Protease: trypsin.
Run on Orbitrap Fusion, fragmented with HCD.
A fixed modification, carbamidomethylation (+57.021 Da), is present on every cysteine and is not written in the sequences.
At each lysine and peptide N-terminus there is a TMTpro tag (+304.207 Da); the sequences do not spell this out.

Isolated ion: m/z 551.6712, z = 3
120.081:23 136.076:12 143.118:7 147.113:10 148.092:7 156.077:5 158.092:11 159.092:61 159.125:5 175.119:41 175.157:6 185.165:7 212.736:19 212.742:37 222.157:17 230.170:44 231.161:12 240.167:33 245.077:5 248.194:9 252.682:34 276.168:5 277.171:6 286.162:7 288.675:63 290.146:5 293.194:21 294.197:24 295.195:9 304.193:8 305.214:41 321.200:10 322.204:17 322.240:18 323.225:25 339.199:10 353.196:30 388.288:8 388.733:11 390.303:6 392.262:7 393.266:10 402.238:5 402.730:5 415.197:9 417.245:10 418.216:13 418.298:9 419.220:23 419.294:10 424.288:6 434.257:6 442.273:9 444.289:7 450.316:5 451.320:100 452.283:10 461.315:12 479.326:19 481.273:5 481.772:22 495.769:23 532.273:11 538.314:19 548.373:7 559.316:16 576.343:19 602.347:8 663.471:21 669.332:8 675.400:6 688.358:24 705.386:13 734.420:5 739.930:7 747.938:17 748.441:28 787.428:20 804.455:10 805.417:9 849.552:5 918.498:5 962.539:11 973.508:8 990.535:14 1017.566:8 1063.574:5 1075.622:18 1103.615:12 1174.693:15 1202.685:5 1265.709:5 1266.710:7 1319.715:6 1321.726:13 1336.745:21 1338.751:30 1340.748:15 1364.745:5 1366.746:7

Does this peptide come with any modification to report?
No modifications to list.

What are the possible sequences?
QNTGVWLVK
Confidence in the match: secure, 98%
Other contenders: none close

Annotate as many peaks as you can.
immonium W at 159.092, whole tag at 305.214, y1 at 451.320, y3 at 663.471, b4-NH3 at 688.358, b4 at 705.386, b5-NH3 at 787.428, b5 at 804.455, y4 at 849.552, a6 at 962.539, b6-NH3 at 973.508, b6 at 990.535, a7 at 1075.622, b7 at 1103.615, a8 at 1174.693, b8 at 1202.685

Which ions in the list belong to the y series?
y1, y3 and y4.

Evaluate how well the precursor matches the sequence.
Theoretical m/z = 551.6708, thus error = +0.7 ppm.

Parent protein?
General transcription factor IIF subunit 2 (Gtf2f2, Q01750), residues 14 to 22.